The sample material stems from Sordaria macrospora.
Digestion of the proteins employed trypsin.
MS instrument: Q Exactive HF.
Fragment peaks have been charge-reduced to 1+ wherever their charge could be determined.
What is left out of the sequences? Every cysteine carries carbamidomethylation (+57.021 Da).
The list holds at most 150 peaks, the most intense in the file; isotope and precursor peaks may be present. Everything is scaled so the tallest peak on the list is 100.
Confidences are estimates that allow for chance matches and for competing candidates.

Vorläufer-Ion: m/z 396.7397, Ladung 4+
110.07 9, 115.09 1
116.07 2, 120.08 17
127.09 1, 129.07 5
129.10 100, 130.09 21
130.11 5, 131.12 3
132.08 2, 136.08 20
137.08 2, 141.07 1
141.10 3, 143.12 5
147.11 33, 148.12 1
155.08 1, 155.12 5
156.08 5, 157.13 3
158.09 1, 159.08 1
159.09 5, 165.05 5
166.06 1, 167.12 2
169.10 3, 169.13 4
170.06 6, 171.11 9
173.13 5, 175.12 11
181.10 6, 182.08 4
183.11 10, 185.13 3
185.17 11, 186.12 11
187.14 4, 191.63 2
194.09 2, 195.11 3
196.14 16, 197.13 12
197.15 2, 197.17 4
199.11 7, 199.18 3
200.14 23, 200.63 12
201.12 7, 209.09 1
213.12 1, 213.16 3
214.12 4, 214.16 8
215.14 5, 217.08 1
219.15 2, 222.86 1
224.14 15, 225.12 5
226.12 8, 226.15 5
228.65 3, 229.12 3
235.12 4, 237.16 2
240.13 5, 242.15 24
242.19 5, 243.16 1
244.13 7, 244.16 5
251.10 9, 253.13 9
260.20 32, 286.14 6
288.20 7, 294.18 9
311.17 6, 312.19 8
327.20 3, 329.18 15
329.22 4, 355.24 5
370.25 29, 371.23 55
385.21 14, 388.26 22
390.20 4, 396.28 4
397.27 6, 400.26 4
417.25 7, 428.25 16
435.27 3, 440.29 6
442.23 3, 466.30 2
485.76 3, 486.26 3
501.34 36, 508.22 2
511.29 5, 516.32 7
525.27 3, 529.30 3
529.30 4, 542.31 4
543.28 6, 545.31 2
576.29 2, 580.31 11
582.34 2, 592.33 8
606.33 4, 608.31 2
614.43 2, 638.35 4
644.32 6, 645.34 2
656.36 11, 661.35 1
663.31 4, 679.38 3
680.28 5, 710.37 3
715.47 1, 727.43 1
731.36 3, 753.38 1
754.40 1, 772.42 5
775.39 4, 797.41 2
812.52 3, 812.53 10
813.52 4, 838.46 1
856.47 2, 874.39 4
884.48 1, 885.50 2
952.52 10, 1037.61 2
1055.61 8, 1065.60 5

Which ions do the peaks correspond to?
129.10 (y1-H2O), 130.09 (y1-NH3), 130.11 (y1-H2O isotope), 147.11 (y1), 148.12 (y1 isotope), 183.11 (b2-NH3), 200.14 (b2), 242.19 (y2-H2O), 260.20 (y2), 294.18 (PTL-H2O internal), 311.17 (b3-H2O), 312.19 (PTL internal), 327.20 (KPT internal), 329.18 (b3), 355.24 (LIQ internal), 370.25 (y3-H2O), 371.23 (y3-NH3), 388.26 (y3), 400.26 (a4), 428.25 (b4), 442.23 (TDKP internal), 485.76 (b9++), 486.26 (b9++ isotope), 501.34 (y4), 529.30 (b5), 614.43 (y5), 644.32 (b6), 715.47 (y6), 772.42 (b7), 812.52 (y7), 952.52 (b9-H2O), 1065.60 (b10-H2O)

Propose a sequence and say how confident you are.
AKEVTDKPTLIQLK [99%]

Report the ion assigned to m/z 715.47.
That's y6 at m/z 715.47, in other words the last 6 residues (TLIQLK), charge 1+.

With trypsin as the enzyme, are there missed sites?
1 left uncut: after K2.

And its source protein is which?
Transketolase (SMACR_04018, A0A8S8ZPE7), residues 236 to 249.

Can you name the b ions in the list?
b2, b3, b4, b5, b6, b7 and b9.